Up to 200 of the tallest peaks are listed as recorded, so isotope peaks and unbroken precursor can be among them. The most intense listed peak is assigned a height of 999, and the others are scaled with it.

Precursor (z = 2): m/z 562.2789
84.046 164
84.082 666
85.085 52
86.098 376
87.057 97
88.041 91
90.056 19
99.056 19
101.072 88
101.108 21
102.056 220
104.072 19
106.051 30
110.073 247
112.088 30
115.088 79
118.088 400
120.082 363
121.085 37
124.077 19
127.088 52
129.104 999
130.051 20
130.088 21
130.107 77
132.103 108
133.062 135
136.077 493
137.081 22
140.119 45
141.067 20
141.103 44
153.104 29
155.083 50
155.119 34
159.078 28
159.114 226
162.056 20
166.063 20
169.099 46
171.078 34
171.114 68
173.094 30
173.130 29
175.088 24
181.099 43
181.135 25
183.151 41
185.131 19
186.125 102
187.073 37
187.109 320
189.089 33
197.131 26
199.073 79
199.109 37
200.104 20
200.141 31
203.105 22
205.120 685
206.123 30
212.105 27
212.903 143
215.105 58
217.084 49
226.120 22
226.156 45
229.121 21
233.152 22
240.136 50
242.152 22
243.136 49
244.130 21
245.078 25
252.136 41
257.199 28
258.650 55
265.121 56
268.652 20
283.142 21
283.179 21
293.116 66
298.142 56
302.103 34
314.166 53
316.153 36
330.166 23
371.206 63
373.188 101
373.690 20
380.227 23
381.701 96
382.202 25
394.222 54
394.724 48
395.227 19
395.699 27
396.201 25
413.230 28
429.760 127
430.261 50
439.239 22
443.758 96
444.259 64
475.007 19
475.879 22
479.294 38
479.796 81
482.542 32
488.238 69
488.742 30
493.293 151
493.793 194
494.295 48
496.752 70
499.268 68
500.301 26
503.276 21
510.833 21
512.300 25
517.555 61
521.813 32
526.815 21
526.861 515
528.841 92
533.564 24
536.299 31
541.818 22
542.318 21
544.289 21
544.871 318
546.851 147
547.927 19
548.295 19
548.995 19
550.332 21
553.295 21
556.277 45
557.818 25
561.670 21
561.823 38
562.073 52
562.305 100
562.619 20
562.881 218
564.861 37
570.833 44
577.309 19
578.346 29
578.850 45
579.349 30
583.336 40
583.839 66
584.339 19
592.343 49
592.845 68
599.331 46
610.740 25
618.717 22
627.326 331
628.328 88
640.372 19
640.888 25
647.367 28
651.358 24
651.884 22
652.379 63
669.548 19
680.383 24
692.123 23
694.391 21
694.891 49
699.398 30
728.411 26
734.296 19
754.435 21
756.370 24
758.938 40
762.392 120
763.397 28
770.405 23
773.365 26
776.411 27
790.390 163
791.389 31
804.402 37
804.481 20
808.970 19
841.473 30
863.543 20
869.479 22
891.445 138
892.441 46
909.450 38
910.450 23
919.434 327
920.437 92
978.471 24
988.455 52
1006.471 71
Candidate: DVRQQYESV
ID confidence: 0.99
Next best: n/a
Chemical formula: C47H74N14O18 | Precursor error: +11.3 ppm | Matched intensity: 31% | Cleavages seen: 7 of 8 | Protein match: Vimentin (VIM, P08670) | Protein positions: 271-279 | Order taken from the database: D1-V2
Annotation: 118.088 [y1], 205.120 [y2], 909.450 [y7], 215.105 [b2], 371.206 [b3], 499.268 [b4], 627.326 [b5], 314.166 [b5(2+)], 790.390 [b6], 395.699 [b6(2+)], 919.434 [b7], 1006.471 [b8], 316.153 [y3-H2O], 891.445 [y7-H2O], 773.365 [b6-NH3], 988.455 [b8-H2O], 88.041 [a1], 187.109 [a2], 599.331 [a5], 762.392 [a6], 978.471 [a8], 413.230 [RQQ internal], 512.300 [VRQQ internal], 84.046 [imm. E-H2O], 101.072 [imm. Q], 102.056 [imm. E], 112.088 [imm. R-NH3], 136.077 [imm. Y], 137.081 [imm. Y isotope], 206.123 [y2 isotope], 396.201 [b6(2+) isotope], 628.328 [b5 isotope], 763.397 [a6 isotope], 791.389 [b6 isotope], 892.441 [y7-H2O isotope], 910.450 [y7 isotope], 920.437 [b7 isotope]

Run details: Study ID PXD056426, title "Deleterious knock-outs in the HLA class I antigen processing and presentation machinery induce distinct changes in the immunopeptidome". The specimen is from Homo sapiens. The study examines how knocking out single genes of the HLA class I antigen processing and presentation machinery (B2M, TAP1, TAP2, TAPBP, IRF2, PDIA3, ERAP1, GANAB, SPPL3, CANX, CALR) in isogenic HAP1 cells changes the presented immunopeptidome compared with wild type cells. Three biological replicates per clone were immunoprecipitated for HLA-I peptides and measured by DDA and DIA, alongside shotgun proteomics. Experimental condition: strain: HAP1; material: cultured cells; extract: HLA class I immunopeptides (W6/32 immunoprecipitation). A protease was not used on the sample before the peptides were measured. Which instrument and fragmentation? Q Exactive HF and HCD.